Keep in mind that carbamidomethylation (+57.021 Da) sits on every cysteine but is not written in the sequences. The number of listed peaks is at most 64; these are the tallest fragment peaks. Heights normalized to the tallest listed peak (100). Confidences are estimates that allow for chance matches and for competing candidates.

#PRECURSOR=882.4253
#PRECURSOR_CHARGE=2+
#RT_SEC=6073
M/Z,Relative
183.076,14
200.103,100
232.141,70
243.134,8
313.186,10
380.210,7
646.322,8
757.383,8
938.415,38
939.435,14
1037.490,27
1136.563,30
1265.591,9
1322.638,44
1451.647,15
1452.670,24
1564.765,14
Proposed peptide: AQIEGEVVYEELGN[Deamidated]GR (near certain)
PTMs: deamidation on N14 | Chemical formula: C75H118N20O29 | Monoisotopic mass: 1762.8374 Da | Precursor error: -0.7 ppm | Share of listed intensity explained: 88% | Bonds covered: 9 of 15 | From protein: Acetyl-CoA carboxylase (pod-2, H2L0M0) | Residues: 1629-1644 | Species: Caenorhabditis elegans | Precursor neutral mass: 1762.836 Da | Order taken from the database: A1-Q2, Y9-E10, E11-N14, G15-R16
Ion assignments:
  183.076 b2-NH3
  200.103 b2
  232.141 y2
  243.134 int. IE
  313.186 b3
  646.322 y6
  938.415 y8
  1037.490 y9
  1136.563 y10
  1265.591 y11
  1322.638 y12
  1451.647 y13
  1564.765 y14

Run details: Source species: Caenorhabditis elegans. Experimental condition: material: whole animals, neuronal proteins labelled by TurboID; genotype: pkc-1(nj3) loss of function; pan-neuronal TurboID; time: young adult; extract: streptavidin-enriched proteins, total peptides. enzyme=trypsin. Acquisition: HCD on Q Exactive HF.